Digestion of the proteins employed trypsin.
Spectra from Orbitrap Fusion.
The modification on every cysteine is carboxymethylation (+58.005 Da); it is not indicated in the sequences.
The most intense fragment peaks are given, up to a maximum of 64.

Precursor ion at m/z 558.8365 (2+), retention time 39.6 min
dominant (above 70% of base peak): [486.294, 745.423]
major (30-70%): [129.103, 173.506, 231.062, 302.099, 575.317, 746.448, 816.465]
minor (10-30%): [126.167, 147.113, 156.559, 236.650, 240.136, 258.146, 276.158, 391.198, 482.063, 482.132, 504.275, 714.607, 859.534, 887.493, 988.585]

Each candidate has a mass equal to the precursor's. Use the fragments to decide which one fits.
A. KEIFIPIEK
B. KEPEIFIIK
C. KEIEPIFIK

The answer is A. b and y ions with a match: 7 for A, 4 for B and 5 for C.

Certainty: very high, 99%
What each peak is: 147.113 y1; 276.158 y2; 486.294 y4; 746.448 y6; 859.534 y7; 988.585 y8; 258.146 b2; 129.103 y1-H2O; 240.136 b2-H2O